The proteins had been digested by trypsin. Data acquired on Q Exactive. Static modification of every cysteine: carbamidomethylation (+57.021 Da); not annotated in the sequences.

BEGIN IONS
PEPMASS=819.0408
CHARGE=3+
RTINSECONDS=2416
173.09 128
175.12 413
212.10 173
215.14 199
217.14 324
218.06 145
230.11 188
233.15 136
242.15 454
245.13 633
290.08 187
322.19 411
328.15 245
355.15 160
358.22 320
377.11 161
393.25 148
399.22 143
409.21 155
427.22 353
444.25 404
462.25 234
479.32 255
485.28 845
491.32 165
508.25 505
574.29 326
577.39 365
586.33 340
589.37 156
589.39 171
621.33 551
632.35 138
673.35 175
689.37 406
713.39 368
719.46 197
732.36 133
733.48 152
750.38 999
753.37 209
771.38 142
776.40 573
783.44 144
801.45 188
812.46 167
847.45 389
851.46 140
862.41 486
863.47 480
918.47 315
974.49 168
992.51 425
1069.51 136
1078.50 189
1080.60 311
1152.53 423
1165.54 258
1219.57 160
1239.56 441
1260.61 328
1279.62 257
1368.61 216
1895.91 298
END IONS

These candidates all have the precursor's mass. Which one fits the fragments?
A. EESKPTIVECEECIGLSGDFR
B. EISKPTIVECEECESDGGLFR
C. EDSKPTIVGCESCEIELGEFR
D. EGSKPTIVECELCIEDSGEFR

The answer is EDSKPTIVGCESCEIELGEFR, option C. The b and y ions that match come to 2 for A, 2 for B, 11 for C and 5 for D.

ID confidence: almost certain
Peak assignments:
y1	175.12
y2	322.19
y4	508.25
y5	621.33
y6	750.38
y7	863.47
y8	992.51
y9	1152.53
y10	1239.56
y11	1368.61
b7	771.38
y6-H2O	732.36
y8-H2O	974.49
b7-H2O	753.37
b8-NH3(2+)	427.22
b10-H2O	1069.51
internal CES	377.11